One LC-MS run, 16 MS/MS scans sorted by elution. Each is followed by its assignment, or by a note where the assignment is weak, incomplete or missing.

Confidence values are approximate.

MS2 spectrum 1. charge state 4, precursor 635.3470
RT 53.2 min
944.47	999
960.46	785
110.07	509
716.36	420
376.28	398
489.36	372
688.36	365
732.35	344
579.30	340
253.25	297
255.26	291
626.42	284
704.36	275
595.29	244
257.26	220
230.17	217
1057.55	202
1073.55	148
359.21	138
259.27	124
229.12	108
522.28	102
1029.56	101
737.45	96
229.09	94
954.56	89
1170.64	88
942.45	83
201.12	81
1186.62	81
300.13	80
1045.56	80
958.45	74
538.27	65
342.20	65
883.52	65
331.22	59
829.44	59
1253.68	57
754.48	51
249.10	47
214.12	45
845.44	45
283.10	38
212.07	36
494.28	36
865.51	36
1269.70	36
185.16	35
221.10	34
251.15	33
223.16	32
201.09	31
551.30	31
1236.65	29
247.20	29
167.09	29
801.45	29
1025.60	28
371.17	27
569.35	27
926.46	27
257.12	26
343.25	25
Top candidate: [+229.1629]-EYGH[+15.9949]IDILVNNAAEQHLK[+229.1629], probability 0.60; alternatively anything else, probability 0.40
Assignments: 376.28 is y1, 489.36 is y2, 626.42 is y3, 754.48 is y4, 883.52 is y5, 954.56 is y6, 1025.60 is y7, 1253.68 is y9, 359.21 is b1, 522.28 is b2, 579.30 is b3, 732.35 is b4, 845.44 is b5, 960.46 is b6, 1073.55 is b7, 1186.62 is b8, 737.45 is y4-17, 865.51 is y5-18, 1236.65 is y9-17, 942.45 is b6-18, 331.22 is a1, 494.28 is a2, 551.30 is a3, 704.36 is a4, 1045.56 is a7, 201.09 is int AE, 201.12 is int ID-28, 214.12 is int VN, 223.16 is int HL-28, 229.09 is int NN, 229.12 is int ID, 251.15 is int HL, 257.12 is int NAA, 300.13 is int NNA, 342.20 is int IDI, 371.17 is int NNAA, 110.07 is imm(H), 230.17 is tag ion

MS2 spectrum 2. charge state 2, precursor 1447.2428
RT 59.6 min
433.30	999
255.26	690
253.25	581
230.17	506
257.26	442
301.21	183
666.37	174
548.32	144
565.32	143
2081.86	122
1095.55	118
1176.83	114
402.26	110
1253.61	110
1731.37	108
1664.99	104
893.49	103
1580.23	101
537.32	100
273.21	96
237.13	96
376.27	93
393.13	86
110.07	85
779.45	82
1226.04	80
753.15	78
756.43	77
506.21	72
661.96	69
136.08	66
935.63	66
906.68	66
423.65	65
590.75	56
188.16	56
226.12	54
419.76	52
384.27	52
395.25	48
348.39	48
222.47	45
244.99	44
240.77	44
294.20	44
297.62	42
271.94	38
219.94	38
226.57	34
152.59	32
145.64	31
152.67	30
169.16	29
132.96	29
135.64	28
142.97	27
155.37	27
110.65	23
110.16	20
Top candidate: [+229.1629]-ATYTLNSDGTVHVLNETWNN[+0.9840]GK[+229.1629], probability 0.90
Modifications: a TMT 6/10/11-plex tag on the N-terminus, deamidation on N20 and a TMT 6/10/11-plex tag on K22
Calculated monoisotopic mass: 2892.4659 Da
Backbone bonds with an ion: 11 of 21
Protein match: Lipocalin/cytosolic fatty-acid binding domain-containing protein (KIW84_040232, A0A9D4X6Z1)
Residues: 44-65
Taxon: Pisum sativum
Assignments: 376.27 is y1, 433.30 is y2, 548.32 is y3, 301.21 is b1, 402.26 is b2, 565.32 is b3, 666.37 is b4, 779.45 is b5, 893.49 is b6, 1095.55 is b8, 1253.61 is b10, 273.21 is a1, 537.32 is a3, 110.07 is imm(H), 136.08 is imm(Y), 230.17 is tag ion

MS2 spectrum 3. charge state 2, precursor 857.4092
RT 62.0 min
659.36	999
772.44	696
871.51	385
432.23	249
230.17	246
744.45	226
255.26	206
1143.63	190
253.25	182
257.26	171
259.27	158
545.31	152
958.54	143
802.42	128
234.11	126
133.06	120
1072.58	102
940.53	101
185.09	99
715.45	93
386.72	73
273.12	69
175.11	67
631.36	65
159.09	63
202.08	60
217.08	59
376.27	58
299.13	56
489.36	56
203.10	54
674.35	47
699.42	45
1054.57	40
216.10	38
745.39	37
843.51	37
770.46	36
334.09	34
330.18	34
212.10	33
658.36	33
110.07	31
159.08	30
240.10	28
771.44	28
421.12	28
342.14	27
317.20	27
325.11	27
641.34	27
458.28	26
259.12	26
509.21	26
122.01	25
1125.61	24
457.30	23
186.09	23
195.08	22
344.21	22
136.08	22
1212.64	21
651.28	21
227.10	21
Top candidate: [+229.1629]-SDLNIVSNASC[+45.9877]TTN, probability 0.90
Assignments: 133.06 is y1, 234.11 is y2, 317.20 is b1, 432.23 is b2, 545.31 is b3, 659.36 is b4, 772.44 is b5, 871.51 is b6, 958.54 is b7, 1072.58 is b8, 1143.63 is b9, 216.10 is y2-18, 217.08 is y2-17, 641.34 is b4-18, 940.53 is b7-18, 1054.57 is b8-18, 1125.61 is b9-18, 1212.64 is b10-18, 631.36 is a4, 744.45 is a5, 843.51 is a6, 159.08 is int AS, 175.11 is int TT-28, 185.09 is int TT-18, 186.09 is int NA, 202.08 is int SN, 203.10 is int TT, 273.12 is int SNA, 230.17 is tag ion

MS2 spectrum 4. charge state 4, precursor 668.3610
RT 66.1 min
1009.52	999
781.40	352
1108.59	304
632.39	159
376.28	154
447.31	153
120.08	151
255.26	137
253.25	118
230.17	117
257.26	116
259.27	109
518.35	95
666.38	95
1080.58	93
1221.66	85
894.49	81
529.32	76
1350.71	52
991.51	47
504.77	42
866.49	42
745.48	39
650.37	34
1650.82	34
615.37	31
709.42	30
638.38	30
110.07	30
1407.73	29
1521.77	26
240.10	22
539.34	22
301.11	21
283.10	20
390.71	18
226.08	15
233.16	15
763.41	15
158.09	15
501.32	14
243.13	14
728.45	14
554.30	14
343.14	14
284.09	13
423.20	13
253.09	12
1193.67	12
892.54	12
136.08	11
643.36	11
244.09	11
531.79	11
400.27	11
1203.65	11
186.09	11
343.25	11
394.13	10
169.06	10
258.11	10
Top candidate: [+229.1629]-LGEHN[+0.9840]IDVLEGNEQFINAAK[+229.1629], probability 0.98
Modifications: a TMT 6/10/11-plex tag on the N-terminus, deamidation on N5 and a TMT 6/10/11-plex tag on K20
Calculated monoisotopic mass: 2669.4066 Da
Backbone bonds with an ion: 19 of 19
Protein match: Trypsin (P00761)
Residues: 58-77
Taxon: Sus scrofa
Assignments: 376.28 is y1, 447.31 is y2, 518.35 is y3, 632.39 is y4, 745.48 is y5, 892.54 is y6, 343.25 is b1, 400.27 is b2, 529.32 is b3, 666.38 is b4, 781.40 is b5, 894.49 is b6, 1009.52 is b7, 1108.59 is b8, 1221.66 is b9, 1350.71 is b10, 1407.73 is b11, 1521.77 is b12, 1650.82 is b13, 615.37 is y4-17, 728.45 is y5-17, 991.51 is b7-18, 1203.65 is b9-18, 501.32 is a3, 638.38 is a4, 866.49 is a6, 1080.58 is a8, 1193.67 is a9, 158.09 is int NA-28, 186.09 is int NA, 226.08 is int NE-18, 240.10 is int EQ-18, 243.13 is int LE, 244.09 is int NE, 253.09 is int HN[+0.9840], 258.11 is int EQ, 283.10 is int EGN-18, 301.11 is int EGN, 110.07 is imm(H), 120.08 is imm(F), 230.17 is tag ion

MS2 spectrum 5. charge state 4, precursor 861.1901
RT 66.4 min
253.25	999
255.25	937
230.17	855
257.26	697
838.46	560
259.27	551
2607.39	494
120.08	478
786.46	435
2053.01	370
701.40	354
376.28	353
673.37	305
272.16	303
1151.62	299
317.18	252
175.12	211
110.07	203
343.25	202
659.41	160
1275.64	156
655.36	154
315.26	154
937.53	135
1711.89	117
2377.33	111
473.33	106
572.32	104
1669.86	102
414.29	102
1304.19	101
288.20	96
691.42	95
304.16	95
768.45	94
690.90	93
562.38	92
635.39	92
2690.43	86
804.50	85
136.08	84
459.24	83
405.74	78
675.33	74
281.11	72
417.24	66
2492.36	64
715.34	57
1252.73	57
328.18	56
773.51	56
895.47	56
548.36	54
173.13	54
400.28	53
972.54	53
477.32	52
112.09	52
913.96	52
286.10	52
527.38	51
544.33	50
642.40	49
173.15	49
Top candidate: [+229.1629]-DNLTLWTSDIPEDSEDQK[+229.1629]MESATK[+229.1629] via the M+1 peak, probability 0.99
Modifications: a TMT 6/10/11-plex tag on the N-terminus, a TMT 6/10/11-plex tag on K18 and a TMT 6/10/11-plex tag on K24
Calculated monoisotopic mass: 3439.7273 Da
Backbone bonds with an ion: 16 of 23
Protein match: 14-3-3 protein 9 (KIW84_056672, A0A9D4X3V0)
Residues: 230-253
Taxon: Pisum sativum
Assignments: 376.28 is y1, 477.32 is y2, 548.36 is y3, 635.39 is y4, 895.47 is y6, 1252.73 is y7, 690.90 is y8^2+, 1711.89 is y11, 913.96 is y12^2+, 2053.01 is y14, 459.24 is b2, 572.32 is b3, 673.37 is b4, 786.46 is b5, 972.54 is b6, 1275.64 is b9, 655.36 is b4-18, 768.45 is b5-18, 544.33 is a3, 230.17 is tag ion

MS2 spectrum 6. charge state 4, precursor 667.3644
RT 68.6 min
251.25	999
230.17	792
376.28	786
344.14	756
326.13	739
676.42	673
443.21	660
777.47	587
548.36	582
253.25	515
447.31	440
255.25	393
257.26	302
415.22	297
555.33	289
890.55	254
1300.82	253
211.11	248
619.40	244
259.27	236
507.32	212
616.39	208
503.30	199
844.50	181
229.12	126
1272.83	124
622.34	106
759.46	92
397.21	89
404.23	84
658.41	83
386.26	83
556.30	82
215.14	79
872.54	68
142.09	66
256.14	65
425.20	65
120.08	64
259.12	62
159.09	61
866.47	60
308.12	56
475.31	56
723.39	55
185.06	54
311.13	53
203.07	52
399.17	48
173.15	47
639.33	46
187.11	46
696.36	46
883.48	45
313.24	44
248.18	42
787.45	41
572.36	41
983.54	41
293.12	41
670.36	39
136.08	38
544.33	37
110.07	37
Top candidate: [+229.1629]-SSVLLDVK[+229.1629]PWDDETDMK[+229.1629] via the M+1 peak, probability 0.99
Modifications: a TMT 6/10/11-plex tag on the N-terminus, a TMT 6/10/11-plex tag on K8 and a TMT 6/10/11-plex tag on K17
Calculated monoisotopic mass: 2664.4289 Da
Backbone bonds with an ion: 9 of 16
Assignments: 376.28 is y1, 507.32 is y2, 622.34 is y3, 723.39 is y4, 404.23 is b2, 503.30 is b3, 616.39 is b4, 844.50 is b6, 1300.82 is b8, 475.31 is a3, 1272.83 is a8, 159.09 is imm(W), 230.17 is tag ion

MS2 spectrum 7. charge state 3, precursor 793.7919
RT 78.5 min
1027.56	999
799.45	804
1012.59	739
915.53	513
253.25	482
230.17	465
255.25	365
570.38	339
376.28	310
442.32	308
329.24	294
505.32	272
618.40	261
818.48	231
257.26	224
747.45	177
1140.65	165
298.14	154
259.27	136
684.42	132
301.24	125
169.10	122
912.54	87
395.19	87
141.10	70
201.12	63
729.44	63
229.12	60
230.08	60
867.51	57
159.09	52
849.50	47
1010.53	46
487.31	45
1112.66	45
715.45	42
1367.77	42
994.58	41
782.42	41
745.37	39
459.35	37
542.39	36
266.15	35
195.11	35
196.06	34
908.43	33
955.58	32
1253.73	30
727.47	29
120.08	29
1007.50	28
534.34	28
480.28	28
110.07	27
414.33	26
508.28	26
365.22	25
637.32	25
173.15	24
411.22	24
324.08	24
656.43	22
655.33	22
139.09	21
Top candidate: [+229.1629]-VLQNDIDLLNPPAELEK[+229.1629], probability 0.99
Modifications: a TMT 6/10/11-plex tag on the N-terminus and a TMT 6/10/11-plex tag on K17
Calculated monoisotopic mass: 2378.3463 Da
Backbone bonds with an ion: 16 of 16
Cleavage: one end was not made by the enzyme
Assignments: 376.28 is y1, 505.32 is y2, 618.40 is y3, 747.45 is y4, 818.48 is y5, 915.53 is y6, 1012.59 is y7, 329.24 is b1, 442.32 is b2, 570.38 is b3, 684.42 is b4, 799.45 is b5, 912.54 is b6, 1027.56 is b7, 1140.65 is b8, 1253.73 is b9, 1367.77 is b10, 487.31 is y2-18, 729.44 is y4-18, 365.22 is y4-18^2+, 994.58 is y7-18, 782.42 is b5-17, 1010.53 is b7-17, 301.24 is a1, 414.33 is a2, 542.39 is a3, 656.43 is a4, 1112.66 is a8, 141.10 is int PA-28, 169.10 is int PA, 195.11 is int PP, 201.12 is int DI-28, 229.12 is int DI, 230.08 is int ND, 266.15 is int PPA, 298.14 is int PAE, 395.19 is int PPAE, 411.22 is int PAEL, 508.28 is int PPAEL, 637.32 is int PPAELE, 230.17 is tag ion

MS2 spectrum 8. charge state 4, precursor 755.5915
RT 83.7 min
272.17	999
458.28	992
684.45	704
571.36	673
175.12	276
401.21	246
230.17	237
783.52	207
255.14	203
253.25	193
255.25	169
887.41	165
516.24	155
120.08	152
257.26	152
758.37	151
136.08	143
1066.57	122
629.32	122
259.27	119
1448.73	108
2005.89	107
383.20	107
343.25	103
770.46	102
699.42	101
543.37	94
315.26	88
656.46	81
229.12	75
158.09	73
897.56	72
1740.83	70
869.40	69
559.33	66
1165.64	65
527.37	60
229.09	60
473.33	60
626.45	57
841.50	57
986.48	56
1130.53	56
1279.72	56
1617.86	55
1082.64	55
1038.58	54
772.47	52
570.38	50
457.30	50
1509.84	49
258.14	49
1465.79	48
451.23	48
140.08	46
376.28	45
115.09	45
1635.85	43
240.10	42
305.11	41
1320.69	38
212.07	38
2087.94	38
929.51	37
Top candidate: [+229.1629]-IDILVNNAAEQYEC[+45.9877]GSVEEIDEPR and a calcium ion in place of two protons (+37.947 Da), position not fixed by the fragments, probability 0.40; alternatively anything else, probability 0.60
Assignments: 175.12 is y1, 272.17 is y2, 401.21 is y3, 516.24 is y4, 629.32 is y5, 758.37 is y6, 887.41 is y7, 986.48 is y8, 1130.53 is y10, 343.25 is b1, 458.28 is b2, 571.36 is b3, 684.45 is b4, 783.52 is b5, 897.56 is b6, 1082.64 is b8, 1448.73 is b11, 1740.83 is b13, 158.09 is y1-17, 255.14 is y2-17, 383.20 is y3-18, 869.40 is y7-18, 315.26 is a1, 543.37 is a3, 656.46 is a4, 229.09 is int NN, 229.12 is int DI, 136.08 is imm(Y), 230.17 is tag ion

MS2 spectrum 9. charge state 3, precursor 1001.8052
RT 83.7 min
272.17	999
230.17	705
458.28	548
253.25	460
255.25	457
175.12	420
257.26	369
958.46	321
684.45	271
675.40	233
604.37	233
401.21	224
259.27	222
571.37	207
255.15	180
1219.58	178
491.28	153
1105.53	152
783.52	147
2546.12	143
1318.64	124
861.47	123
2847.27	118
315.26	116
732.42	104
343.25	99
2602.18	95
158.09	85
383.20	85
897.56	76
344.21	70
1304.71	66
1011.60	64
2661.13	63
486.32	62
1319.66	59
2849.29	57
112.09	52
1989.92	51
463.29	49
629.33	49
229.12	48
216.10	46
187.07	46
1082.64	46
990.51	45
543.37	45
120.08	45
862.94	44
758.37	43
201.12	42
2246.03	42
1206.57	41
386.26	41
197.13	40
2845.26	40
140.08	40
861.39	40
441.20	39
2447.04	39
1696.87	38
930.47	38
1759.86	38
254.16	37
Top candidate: [+229.1629]-IDILVNNAAEQYEC[+45.9877]GSVEEIDEPR plus a sodium ion in place of a proton (+21.982 Da), site not determined, probability 0.40; alternatively anything else, probability 0.60
Assignments: 175.12 is y1, 272.17 is y2, 401.21 is y3, 629.33 is y5, 758.37 is y6, 2546.12 is y22, 2661.13 is y23, 343.25 is b1, 458.28 is b2, 571.37 is b3, 684.45 is b4, 783.52 is b5, 897.56 is b6, 1011.60 is b7, 1082.64 is b8, 1304.71 is b10, 2246.03 is b18, 158.09 is y1-17, 254.16 is y2-18, 255.15 is y2-17, 383.20 is y3-18, 315.26 is a1, 543.37 is a3, 201.12 is int DI-28, 229.12 is int DI, 112.09 is imm(R-17), 230.17 is tag ion

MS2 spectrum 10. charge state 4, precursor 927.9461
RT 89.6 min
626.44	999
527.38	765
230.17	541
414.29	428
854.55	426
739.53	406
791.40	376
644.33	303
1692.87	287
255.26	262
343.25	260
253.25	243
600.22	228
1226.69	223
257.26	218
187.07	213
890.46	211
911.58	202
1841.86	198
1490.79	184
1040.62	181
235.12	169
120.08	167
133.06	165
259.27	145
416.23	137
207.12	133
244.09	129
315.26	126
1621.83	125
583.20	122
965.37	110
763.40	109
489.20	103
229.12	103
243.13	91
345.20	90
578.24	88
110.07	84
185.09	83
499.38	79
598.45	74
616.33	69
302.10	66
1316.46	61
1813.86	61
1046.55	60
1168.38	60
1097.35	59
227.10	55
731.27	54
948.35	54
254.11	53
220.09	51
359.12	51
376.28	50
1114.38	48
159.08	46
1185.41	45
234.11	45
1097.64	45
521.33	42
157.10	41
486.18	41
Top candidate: [+229.1629]-DAPMFVVGVNENEYK[+229.1629]PEFDIISNASC[+45.9877]TTN, probability 0.90
Assignments: 133.06 is y1, 234.11 is y2, 345.20 is b1, 416.23 is b2, 644.33 is b4, 791.40 is b5, 890.46 is b6, 1046.55 is b8, 616.33 is a4, 763.40 is a5, 120.08 is imm(F), 230.17 is tag ion

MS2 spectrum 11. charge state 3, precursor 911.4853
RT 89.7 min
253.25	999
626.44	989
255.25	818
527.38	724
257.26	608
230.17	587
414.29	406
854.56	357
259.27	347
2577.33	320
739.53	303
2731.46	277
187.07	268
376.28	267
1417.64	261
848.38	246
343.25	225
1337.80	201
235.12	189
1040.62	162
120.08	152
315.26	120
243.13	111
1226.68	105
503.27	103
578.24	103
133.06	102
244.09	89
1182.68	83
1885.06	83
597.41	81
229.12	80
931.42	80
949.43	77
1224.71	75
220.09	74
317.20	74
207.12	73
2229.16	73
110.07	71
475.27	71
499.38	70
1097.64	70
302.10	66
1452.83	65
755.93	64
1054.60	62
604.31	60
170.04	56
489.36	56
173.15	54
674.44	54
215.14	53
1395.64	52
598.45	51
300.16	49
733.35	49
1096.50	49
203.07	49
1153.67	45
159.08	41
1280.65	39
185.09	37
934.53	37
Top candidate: no confident match

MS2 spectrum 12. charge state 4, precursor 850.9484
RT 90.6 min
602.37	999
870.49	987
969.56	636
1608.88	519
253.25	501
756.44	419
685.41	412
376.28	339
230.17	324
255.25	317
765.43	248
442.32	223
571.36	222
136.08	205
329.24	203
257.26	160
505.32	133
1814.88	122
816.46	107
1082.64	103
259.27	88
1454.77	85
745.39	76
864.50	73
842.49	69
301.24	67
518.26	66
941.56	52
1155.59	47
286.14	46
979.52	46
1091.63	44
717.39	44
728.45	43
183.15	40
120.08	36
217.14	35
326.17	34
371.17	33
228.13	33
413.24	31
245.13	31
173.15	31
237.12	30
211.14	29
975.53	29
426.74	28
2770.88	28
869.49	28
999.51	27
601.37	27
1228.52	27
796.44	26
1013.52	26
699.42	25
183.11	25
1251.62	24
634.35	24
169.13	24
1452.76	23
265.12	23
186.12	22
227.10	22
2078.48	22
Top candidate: [+229.1629]-VIENANVIMATYEDPLLGDVQVYPEK[+229.1629], carrying a sodium ion in place of a proton (+21.982 Da) at an undetermined site, probability 0.90
Assignments: 376.28 is y1, 505.32 is y2, 602.37 is y3, 765.43 is y4, 864.50 is y5, 1091.63 is y7, 1608.88 is y12, 329.24 is b1, 442.32 is b2, 571.36 is b3, 685.41 is b4, 756.44 is b5, 870.49 is b6, 969.56 is b7, 1082.64 is b8, 975.53 is y6-17, 796.44 is y12-17^2+, 999.51 is y15-18^2+, 301.24 is a1, 728.45 is a5, 842.49 is a6, 941.56 is a7, 183.15 is int PL-28, 211.14 is int PL, 217.14 is int IM-28, 227.10 is int PE, 228.13 is int VQ, 237.12 is int TY-28, 245.13 is int IM, 265.12 is int TY, 326.17 is int DPL, 518.26 is int PLLGD[+21.9819], 136.08 is imm(Y), 230.17 is tag ion

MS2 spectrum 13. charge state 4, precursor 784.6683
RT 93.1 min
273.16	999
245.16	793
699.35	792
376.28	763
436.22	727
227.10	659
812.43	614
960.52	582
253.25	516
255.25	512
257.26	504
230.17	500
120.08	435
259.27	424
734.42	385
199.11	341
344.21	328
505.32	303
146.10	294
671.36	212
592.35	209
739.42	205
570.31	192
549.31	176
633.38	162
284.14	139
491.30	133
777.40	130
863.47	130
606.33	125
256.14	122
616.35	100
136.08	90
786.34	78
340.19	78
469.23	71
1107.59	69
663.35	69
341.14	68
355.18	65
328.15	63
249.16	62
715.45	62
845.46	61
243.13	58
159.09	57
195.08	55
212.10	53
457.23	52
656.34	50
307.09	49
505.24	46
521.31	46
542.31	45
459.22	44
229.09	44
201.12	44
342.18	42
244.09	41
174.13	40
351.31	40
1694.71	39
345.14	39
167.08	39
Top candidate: [+229.1629]-NPEEIPWASTGADIIVESTGVFTDK[+229.1629] via the M+1 peak, probability 0.90
Modifications: a TMT 6/10/11-plex tag on the N-terminus and a TMT 6/10/11-plex tag on K25
Calculated monoisotopic mass: 3133.6225 Da
Backbone bonds with an ion: 8 of 24
Assignments: 376.28 is y1, 491.30 is y2, 592.35 is y3, 739.42 is y4, 344.21 is b1, 570.31 is b3, 699.35 is b4, 812.43 is b5, 542.31 is a3, 671.36 is a4, 244.09 is int GAD, 340.19 is int EIP, 345.14 is int TGAD, 355.18 is int PWA, 469.23 is int PEEI, 120.08 is imm(F), 159.09 is imm(W), 230.17 is tag ion

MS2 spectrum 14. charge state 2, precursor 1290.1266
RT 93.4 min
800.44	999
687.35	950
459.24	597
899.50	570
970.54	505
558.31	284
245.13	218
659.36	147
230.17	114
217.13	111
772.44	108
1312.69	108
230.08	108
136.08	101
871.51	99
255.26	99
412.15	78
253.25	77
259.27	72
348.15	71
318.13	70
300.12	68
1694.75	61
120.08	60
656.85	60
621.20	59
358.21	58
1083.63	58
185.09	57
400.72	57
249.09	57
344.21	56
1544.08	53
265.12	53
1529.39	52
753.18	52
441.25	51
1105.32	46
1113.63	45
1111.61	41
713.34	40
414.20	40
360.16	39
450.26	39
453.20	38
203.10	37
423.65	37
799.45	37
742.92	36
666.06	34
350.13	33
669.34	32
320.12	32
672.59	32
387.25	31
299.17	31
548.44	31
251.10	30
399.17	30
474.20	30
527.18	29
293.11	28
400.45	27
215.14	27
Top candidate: [+229.1629]-NDVELVAINDPFITTDYM[+15.9949]TY, probability 0.85; alternatively anything else, probability 0.15
Modifications: a TMT 6/10/11-plex tag on the N-terminus and oxidation on M18
Calculated monoisotopic mass: 2578.2352 Da
Backbone bonds with an ion: 9 of 19
Protein match: Glyceraldehyde-3-phosphate dehydrogenase (KIW84_052836, A0A9D4WR48)
Residues: 29-48
Taxon: Pisum sativum
Cleavage: one end was not made by the enzyme
Assignments: 344.21 is b1, 459.24 is b2, 558.31 is b3, 687.35 is b4, 800.44 is b5, 899.50 is b6, 970.54 is b7, 1083.63 is b8, 1312.69 is b10, 265.12 is y2-18, 412.15 is y3-18, 669.34 is b4-18, 659.36 is a4, 772.44 is a5, 871.51 is a6, 185.09 is int TT-18, 203.10 is int TT, 215.14 is int IT, 217.13 is int PF-28, 245.13 is int PF, 249.09 is int M[+15.9949]T, 299.17 is int AIN, 300.12 is int TTD-18, 318.13 is int TTD, 358.21 is int PFI, 360.16 is int DPF, 414.20 is int AIND, 474.20 is int NDPF, 527.18 is int TDYM[+15.9949], 120.08 is imm(F), 136.08 is imm(Y), 230.17 is tag ion

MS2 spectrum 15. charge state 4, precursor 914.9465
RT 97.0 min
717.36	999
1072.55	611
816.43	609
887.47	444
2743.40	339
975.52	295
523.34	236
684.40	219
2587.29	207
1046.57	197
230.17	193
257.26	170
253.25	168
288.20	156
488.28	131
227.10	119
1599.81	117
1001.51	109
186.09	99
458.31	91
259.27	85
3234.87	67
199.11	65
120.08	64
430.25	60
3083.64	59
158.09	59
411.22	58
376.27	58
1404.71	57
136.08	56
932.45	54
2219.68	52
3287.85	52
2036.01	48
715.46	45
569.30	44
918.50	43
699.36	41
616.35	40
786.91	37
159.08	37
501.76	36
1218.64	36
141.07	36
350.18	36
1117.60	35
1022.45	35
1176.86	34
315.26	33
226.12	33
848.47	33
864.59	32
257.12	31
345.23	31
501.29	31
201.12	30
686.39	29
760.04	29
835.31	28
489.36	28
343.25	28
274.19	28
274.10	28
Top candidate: [+229.1629]-AEATDVANAVLDGTDC[+45.9877]VMLSGETAAGAYPELAVR via the M+1 peak, probability 0.90
Assignments: 274.19 is y2, 345.23 is y3, 458.31 is y4, 684.40 is y6, 918.50 is y8, 975.52 is y9, 1046.57 is y10, 1117.60 is y11, 1218.64 is y12, 1404.71 is y14, 430.25 is b2, 501.29 is b3, 717.36 is b5, 816.43 is b6, 887.47 is b7, 1001.51 is b8, 1072.55 is b9, 158.09 is y1-17, 699.36 is b5-18, 186.09 is int AN, 199.11 is int PE-28, 201.12 is int LS, 227.10 is int PE, 257.12 is int ANA, 274.10 is int DGT, 411.22 is int PELA, 136.08 is imm(Y), 230.17 is tag ion

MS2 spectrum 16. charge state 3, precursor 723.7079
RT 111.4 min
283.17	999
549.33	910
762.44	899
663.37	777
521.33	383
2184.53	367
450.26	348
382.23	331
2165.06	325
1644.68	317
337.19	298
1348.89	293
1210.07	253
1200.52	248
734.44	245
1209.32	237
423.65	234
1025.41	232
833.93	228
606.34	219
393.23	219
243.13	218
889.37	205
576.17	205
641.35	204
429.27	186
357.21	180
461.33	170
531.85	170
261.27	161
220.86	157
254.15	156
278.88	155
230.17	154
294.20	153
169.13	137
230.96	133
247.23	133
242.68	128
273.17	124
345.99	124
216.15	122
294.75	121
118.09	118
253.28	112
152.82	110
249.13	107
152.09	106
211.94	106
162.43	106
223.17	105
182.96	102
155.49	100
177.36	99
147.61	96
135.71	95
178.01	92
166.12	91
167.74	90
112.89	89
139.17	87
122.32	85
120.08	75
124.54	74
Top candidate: [+229.1629]-YGVGGVC[+45.9877]N[+0.9840]GGGGASALVLELV via the M+1 peak, probability 0.45; alternatively [+229.1629]-YGVGGVC[+45.9877]NGGGGASALVLELV via the M+2 peak, probability 0.40; alternatively anything else, probability 0.15
The 1 Da shift has two readings: isotope or deamidation.
Protein match: Aspartate transaminase aat1 (KIW84_020062, A0A9D4Y404)
Residues: 386-406
Taxon: Pisum sativum
Assignments (top candidate): 118.09 is y1, 393.23 is b1, 450.26 is b2, 549.33 is b3, 606.34 is b4, 663.37 is b5, 762.44 is b6, 521.33 is a3, 734.44 is a6, 230.17 is tag ion

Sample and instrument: The specimen is from Lathyrus oleraceus subsp. oleraceus. Yellow pea seeds were treated with radio frequency processing and the protein isolate was analysed by TMT-labelled global proteomics. Runs are fractions of two TMT plexes; the mixed conditions are labelled within each run. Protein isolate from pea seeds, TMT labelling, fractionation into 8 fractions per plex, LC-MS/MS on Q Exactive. Recorded for this sample: material: seed protein isolate. Digestion of the proteins employed trypsin. Data were collected on Q Exactive.